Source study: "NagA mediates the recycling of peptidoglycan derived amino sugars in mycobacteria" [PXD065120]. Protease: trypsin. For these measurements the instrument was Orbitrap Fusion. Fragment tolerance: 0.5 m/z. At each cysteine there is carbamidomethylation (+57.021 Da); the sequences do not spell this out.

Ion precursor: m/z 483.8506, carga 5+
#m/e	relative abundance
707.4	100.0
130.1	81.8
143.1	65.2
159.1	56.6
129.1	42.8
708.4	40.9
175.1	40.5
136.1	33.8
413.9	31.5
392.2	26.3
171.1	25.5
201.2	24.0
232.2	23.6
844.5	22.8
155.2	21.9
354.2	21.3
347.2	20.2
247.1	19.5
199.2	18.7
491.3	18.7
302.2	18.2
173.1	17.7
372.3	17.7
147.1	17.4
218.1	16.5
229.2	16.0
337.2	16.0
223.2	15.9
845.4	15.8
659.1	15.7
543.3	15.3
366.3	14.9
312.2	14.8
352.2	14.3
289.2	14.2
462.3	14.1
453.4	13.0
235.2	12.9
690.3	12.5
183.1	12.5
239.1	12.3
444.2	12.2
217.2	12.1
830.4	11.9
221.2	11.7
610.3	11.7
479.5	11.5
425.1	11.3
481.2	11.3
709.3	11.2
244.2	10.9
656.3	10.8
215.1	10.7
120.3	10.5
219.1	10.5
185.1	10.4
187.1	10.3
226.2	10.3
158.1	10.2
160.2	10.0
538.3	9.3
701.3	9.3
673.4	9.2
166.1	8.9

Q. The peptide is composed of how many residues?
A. A total of 21 residues.

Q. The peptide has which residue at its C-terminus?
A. R = arginine.

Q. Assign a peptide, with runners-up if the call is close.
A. {"LTHEGYEVAVMDLLHPQVHAR": "confident"}

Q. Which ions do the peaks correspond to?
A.
136.1,imm Y
175.1,y1
187.1,a2
215.1,b2
229.2,y2-NH3
352.2,b3
479.5,y8^2
481.2,b4
538.3,b5
610.3,y5
659.1,y11^2
673.4,b12^2 or a6
701.3,b6
707.4,y6
830.4,b7
844.5,y7
845.4,y7 iso1

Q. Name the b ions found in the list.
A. b2, b3, b4, b5, b6 and b7.